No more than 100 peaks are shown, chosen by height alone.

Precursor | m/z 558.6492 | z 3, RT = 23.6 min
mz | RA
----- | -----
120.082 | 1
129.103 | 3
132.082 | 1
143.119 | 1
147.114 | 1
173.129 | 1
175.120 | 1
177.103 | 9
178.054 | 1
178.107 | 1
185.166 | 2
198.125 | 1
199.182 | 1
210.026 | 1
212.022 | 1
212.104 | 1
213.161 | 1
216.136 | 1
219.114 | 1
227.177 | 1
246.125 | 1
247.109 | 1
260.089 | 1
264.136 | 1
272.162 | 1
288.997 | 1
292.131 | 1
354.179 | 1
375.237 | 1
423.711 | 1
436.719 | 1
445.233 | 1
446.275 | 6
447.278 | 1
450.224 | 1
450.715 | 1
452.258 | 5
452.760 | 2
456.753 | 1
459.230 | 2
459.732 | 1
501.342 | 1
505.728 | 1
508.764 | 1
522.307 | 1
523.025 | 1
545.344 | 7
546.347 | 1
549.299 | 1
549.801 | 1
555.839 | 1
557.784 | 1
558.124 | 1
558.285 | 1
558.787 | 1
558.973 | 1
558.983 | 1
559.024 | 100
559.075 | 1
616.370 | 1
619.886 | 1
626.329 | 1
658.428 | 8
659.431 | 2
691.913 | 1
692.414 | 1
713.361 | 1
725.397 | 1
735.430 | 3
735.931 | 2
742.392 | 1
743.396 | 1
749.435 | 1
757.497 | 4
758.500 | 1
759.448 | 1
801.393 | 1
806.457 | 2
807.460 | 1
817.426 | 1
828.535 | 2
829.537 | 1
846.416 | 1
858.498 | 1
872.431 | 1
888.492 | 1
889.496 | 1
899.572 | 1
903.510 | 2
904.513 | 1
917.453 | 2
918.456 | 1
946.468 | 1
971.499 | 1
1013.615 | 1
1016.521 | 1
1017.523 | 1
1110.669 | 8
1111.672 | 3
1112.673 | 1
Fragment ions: y_1 +R (175.120) | y_3 +TV (375.237) | y_4 +A (446.275) | y_5 +V (545.344) | y_6 +L (658.428) | y_7 +V (757.497) | y_8 +A (828.535) | y_9 +A (899.572) | y_10 +N (1013.615) | y_11 +P (1110.669) | y_11++ (555.839) | y_12++ +K (619.886) | y_14++ +GS (691.913) | y_15++ +S (735.430) | b_2 +[+57.0215]-FS (292.131) | b_8 (846.416) | b_8++ (423.711) | b_9 +A (917.453) | b_9++ (459.230) | b_10 +V (1016.521) | b_10++ (508.764) | b_9-H2O++ (450.224) | b_9-NH3++ (450.715) | a_1 (177.103) | a_2 (264.136) | int(VL-CO) (185.166) | int(SK-H2O) (198.125) | int(PN) (212.104) | int(VL) (213.161) | int(SK) (216.136) | int(VAT) (272.162) | int(PNAA) (354.179) | Imm-F (120.082) | a_1 isotope (178.107) | y_4 isotope (447.278) | b_9++ isotope (459.732) | y_5 isotope (546.347) | y_6 isotope (659.431) | y_14++ isotope (692.414) | y_15++ isotope (735.931) | y_7 isotope (758.500) | y_8 isotope (829.537) | b_9 isotope (918.456) | b_10 isotope (1017.523) | y_11 isotope (1111.672) | y_11 2nd isotope (1112.673)
Best hit: [+57.0215]-FSGSKPNAAVLVATVR, probability 80%
Neutral mass: 1672.926 Da

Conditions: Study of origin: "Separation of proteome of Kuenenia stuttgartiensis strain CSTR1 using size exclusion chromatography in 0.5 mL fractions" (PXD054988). The biological source of the sample is Candidatus Kuenenia stuttgartensis. The digest was prepared with trypsin. Fragmentation by HCD; spectra measured on Orbitrap Fusion.